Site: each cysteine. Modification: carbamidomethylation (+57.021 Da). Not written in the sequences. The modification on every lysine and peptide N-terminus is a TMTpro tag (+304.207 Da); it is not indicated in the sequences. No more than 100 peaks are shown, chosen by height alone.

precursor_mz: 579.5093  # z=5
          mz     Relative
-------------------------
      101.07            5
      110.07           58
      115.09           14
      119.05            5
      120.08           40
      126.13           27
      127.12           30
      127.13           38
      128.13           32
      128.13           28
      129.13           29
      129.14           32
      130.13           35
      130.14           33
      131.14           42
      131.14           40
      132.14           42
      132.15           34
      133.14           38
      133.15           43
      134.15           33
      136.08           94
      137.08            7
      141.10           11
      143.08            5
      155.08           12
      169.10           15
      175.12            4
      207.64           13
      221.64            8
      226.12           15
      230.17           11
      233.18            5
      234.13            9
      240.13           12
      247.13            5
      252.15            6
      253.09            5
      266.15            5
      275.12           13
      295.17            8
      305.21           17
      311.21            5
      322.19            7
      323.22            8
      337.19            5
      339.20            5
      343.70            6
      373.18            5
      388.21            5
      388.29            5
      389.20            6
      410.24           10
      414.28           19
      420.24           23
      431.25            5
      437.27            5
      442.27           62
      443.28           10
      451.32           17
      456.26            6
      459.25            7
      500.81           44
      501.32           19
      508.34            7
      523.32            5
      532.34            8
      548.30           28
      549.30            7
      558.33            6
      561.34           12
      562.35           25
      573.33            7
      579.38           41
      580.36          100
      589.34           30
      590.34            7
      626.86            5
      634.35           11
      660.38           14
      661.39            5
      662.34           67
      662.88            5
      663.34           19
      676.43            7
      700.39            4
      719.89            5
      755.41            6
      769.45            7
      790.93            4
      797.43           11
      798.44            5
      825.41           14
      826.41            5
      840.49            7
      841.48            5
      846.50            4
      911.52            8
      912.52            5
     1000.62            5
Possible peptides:
1. HFPPAAATDTAADAHDPARPGAK (0.99)
Elemental formula: C115[13C]14H199N33[15N]4O38
Theoretical neutral mass: 2892.5128 Da
Error: -0.9 ppm
Bond coverage: 11 of 22
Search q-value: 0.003
Protein: Alpha-2-macroglobulin (A2M, Q7SIH1)
Precursor neutral mass: 2892.510 Da
Residues the ladder does not order: P4-T10, D13-A14, P17-R19, P20-A22
Peak labels:
y1	451.32
y4	676.43
y7	1000.62
y7^2	500.81
y8^2	558.33
y9^2	626.86
y11^2	719.89
y12^2	755.41
y13^2	790.93
b1	442.27
b1^2	221.64
b2	589.34
b2^2	295.17
b3^2	343.70
y3-17	562.35
a1	414.28
a2	561.34
PGA internal	226.12
PAA internal	240.13
PPA internal	266.15
PPAA internal	337.19
immonium H	110.07
immonium F	120.08
intact tag	305.21
tag reporter	126.13
tag reporter	127.12
tag reporter	127.13
tag reporter	128.13
tag reporter	128.13
tag reporter	129.13
tag reporter	129.14
tag reporter	130.13
tag reporter	130.14
tag reporter	131.14
tag reporter	131.14
tag reporter	132.14
tag reporter	132.15
tag reporter	133.14
tag reporter	133.15
tag reporter	134.15
b1 isotope	443.28
y7^2 isotope	501.32
b2 isotope	590.34

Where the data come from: Sample source (organism): Homo sapiens. The sample: strain: PC3; fraction: 8. The digesting enzyme was trypsin. The instrument was Q Exactive, and the fragmentation method was HCD.